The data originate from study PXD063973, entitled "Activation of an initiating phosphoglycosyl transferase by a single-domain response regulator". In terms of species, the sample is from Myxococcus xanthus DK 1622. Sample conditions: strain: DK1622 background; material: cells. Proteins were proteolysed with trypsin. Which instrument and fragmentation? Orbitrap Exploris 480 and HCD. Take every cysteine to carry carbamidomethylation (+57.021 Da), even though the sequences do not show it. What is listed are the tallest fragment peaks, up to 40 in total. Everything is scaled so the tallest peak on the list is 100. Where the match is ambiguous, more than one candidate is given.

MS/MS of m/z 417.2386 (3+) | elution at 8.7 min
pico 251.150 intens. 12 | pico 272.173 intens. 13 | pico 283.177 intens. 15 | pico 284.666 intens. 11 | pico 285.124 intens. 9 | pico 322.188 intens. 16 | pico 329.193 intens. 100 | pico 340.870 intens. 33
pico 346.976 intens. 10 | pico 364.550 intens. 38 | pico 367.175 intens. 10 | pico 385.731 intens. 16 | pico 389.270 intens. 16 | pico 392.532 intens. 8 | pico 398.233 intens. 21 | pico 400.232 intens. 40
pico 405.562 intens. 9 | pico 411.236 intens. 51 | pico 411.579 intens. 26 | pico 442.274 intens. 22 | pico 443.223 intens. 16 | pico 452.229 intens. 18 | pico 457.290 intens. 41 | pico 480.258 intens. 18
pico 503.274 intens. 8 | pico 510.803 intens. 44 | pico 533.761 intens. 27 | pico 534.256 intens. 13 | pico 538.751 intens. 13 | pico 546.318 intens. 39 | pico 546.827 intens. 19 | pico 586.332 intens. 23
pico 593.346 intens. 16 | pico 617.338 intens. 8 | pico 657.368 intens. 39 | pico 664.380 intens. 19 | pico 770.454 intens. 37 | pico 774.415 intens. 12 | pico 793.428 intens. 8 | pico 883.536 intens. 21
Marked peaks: y(3) = 329.193, prec-H2O+++ = 411.236, y(9)++ = 510.803, y(4) = 457.290, y(6) = 657.368, y(10)++ = 546.318, y(10)+++ = 364.550, y(7) = 770.454, y(9)+++ = 340.870, y(5) = 586.332, y(8)++ = 442.274, y(8) = 883.536, y(11)+++ = 398.233, b(7) = 664.380, b(5) = 480.258, b(6) = 593.346, y(7)++ = 385.731, int(AHI) = 322.188, int(KGP) = 283.177, y(2) = 272.173, int(HI) = 251.150, y(5)-H2O++ = 284.666, b(4) = 367.175, b(8) = 793.428
Proposed peptide: GTAHILAEKGPR (confidence 0.99)
PTMs: none
Calculated mass: 1248.6939 Da
Precursor mass error: +0.1 ppm
Matched intensity: 73%
Backbone bonds with an ion: 10 of 11
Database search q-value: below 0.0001
Species: Myxococcus xanthus
Observed mass: 1248.694 Da